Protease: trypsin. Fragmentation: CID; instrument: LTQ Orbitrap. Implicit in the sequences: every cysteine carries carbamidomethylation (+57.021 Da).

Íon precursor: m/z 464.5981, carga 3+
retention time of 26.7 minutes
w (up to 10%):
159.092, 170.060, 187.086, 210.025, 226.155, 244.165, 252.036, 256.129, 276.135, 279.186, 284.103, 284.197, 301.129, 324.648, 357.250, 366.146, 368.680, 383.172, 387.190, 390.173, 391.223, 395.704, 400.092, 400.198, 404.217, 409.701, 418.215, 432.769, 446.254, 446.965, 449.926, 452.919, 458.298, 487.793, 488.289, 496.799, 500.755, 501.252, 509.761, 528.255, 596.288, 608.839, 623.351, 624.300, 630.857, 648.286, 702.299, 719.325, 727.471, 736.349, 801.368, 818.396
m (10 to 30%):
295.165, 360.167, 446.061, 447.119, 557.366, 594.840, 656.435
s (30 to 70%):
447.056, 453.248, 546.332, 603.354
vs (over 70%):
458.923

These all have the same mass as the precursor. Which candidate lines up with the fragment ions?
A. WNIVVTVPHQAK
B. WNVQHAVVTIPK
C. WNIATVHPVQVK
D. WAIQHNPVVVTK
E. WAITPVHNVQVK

The answer is WNVQHAVVTIPK, option B.

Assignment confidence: 0.99
Annotation: 159.092 immonium W | 226.155 y2-H2O | 244.165 y2 | 279.186 y5^2 | 284.103 b2-NH3 | 301.129 b2 | 324.648 b5-NH3^2 | 357.250 y3 | 360.167 b6-NH3^2 | 368.680 b6^2 | 383.172 b3-NH3 | 400.198 b3 | 409.701 b7-NH3^2 | 418.215 b7^2 | 432.769 y8^2 | 458.298 y4 | 458.923 prec-NH3^3 | 487.793 y9-H2O^2 | 488.289 y9-NH3^2 | 496.799 y9^2 | 509.761 b9-NH3^2 | 528.255 b4 | 546.332 y10^2 | 557.366 y5 | 594.840 y11-NH3^2 | 603.354 y11^2 | 648.286 b5-NH3 | 656.435 y6 | 719.325 b6-NH3 | 727.471 y7 | 736.349 b6 | 818.396 b7-NH3